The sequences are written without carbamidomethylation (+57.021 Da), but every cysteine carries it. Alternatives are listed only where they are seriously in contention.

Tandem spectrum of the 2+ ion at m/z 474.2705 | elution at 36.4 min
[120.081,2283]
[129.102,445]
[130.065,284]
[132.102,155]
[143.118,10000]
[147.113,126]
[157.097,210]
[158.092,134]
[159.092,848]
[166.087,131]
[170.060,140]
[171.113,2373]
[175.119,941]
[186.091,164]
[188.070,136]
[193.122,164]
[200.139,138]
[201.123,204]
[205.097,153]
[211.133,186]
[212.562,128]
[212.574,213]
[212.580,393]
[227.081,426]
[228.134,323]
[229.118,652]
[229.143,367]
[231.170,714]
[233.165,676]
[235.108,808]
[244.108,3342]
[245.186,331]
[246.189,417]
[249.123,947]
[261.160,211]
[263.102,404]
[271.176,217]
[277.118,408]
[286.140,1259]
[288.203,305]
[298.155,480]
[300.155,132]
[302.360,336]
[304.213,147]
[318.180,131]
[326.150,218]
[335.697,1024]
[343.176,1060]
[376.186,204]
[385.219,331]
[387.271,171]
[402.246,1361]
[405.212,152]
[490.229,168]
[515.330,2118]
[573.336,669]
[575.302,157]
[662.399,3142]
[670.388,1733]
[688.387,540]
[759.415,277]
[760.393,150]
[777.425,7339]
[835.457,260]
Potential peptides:
1. GIDFINLR	99%
Chemical formula: C43H70N12O12; Calculated mass: 946.5236 Da; Matched intensity: 67%; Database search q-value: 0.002; Measured neutral mass: 946.526 Da
Fragment annotation: {"175.119": "y1 +R", "288.203": "y2 +L", "402.246": "y3 +N", "515.330": "y4 +I", "662.399": "y5 +F", "777.425": "y6 +D", "171.113": "b2 +GI", "286.140": "b3 +D", "158.092": "y1-NH3", "271.176": "y2-NH3", "385.219": "y3-NH3", "759.415": "y6-H2O", "760.393": "y6-NH3", "143.118": "a2", "200.139": "internal IN-CO", "201.123": "internal ID-CO", "228.134": "internal IN", "229.118": "internal ID", "233.165": "internal FI-CO", "235.108": "internal DF-CO", "261.160": "internal FI", "263.102": "internal DF", "376.186": "internal IDF", "490.229": "internal DFIN", "120.081": "Imm-F"}

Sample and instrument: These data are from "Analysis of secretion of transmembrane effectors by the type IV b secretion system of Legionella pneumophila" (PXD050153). Sample from Legionella pneumophila. Peptides were produced with trypsin as the protease. Fragment spectra were generated by HCD and measured on Q Exactive.